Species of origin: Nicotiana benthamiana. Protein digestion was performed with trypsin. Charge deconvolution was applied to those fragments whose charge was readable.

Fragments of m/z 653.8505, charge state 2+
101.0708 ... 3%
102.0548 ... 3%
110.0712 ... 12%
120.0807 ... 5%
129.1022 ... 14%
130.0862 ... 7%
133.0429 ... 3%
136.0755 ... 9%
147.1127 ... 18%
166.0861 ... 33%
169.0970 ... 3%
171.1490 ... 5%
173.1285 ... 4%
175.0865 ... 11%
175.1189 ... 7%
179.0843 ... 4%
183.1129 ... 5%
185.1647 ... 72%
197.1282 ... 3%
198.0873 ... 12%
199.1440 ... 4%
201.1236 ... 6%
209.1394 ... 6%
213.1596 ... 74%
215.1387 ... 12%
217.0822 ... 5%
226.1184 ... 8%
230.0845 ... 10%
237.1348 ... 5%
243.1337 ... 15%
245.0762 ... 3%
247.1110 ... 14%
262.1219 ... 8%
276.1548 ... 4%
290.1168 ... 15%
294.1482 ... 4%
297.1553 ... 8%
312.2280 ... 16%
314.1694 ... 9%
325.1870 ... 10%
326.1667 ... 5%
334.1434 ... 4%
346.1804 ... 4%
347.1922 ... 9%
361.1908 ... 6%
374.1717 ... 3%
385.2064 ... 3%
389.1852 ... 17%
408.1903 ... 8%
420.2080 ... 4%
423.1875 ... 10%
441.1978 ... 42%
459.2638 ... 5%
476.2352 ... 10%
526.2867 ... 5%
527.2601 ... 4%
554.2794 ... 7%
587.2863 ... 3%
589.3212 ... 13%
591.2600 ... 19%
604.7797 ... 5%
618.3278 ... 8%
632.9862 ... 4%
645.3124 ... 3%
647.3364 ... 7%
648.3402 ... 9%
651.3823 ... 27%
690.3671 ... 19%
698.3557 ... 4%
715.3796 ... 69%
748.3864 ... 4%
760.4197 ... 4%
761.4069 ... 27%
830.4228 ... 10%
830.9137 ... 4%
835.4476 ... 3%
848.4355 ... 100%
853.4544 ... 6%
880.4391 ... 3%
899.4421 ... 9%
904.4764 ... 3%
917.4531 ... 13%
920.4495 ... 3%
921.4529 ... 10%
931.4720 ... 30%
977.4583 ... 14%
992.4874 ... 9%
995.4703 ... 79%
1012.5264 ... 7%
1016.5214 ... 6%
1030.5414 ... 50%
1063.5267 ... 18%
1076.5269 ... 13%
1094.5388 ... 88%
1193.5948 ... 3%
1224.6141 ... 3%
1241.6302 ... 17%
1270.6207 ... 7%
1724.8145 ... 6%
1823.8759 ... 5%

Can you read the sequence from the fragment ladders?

The precursor has m/z 653.8505 and charge 2+, which gives a neutral mass of 1305.686 Da.

y series, C-terminal end first, starting from the mass of water plus a proton (19.018):
y1 147.1127: +128.0949 = K
y2 276.1548: +129.0421 = E
y3 347.1922: +71.0374 = A
y4 476.2352: +129.0430 = E
y5 589.3212: +113.0860 = L/I
y6 690.3671: +101.0459 = T
y7 761.4069: +71.0398 = A
y8 848.4355: +87.0286 = S
y9 995.4703: +147.0348 = M(+15.99)
y10 1094.5388: +99.0685 = V
Step from the last y ion to MH+: 212.15 = a gap consistent with L/I + V

The b series goes from the N-terminus, and its starting value is a proton (1.007):
b2 213.1596: +212.1523 = a gap consistent with L/I + V
b3 312.2280: +99.0684 = V
b4 459.2638: +147.0358 = M(+15.99)

Putting the steps together: [gap 212.1523]VM[+15.9949]SATLEAEK. This is not a full sequence. Each L may be isoleucine.

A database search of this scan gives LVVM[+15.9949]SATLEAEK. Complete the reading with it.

Gap 212.1523 -> LV (212.152)
The whole peptide comes to 1305.685 Da, against 1305.686 measured.

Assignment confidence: very strong, 99%
Assignments: 102.0548 (imm. E); 129.1022 (y1-H2O); 130.0862 (y1-NH3); 147.1127 (y1); 171.1490 (internal VV-CO); 185.1647 (a2); 197.1282 (internal TL-H2O); 199.1440 (internal VV); 213.1596 (b2); 215.1387 (internal TL); 243.1337 (internal LE); 247.1110 (internal VM[+15.9949]); 276.1548 (y2); 312.2280 (b3); 314.1694 (internal LEA); 334.1434 (internal VM[+15.9949]S); 346.1804 (internal VVM[+15.9949]); 347.1922 (y3); 459.2638 (b4); 476.2352 (y4); 589.3212 (y5); 690.3671 (y6); 761.4069 (y7); 830.4228 (y8-H2O); 848.4355 (y8); 931.4720 (y9-CH4SO); 977.4583 (y9-H2O); 995.4703 (y9); 1030.5414 (y10-CH4SO); 1076.5269 (y10-H2O); 1094.5388 (y10)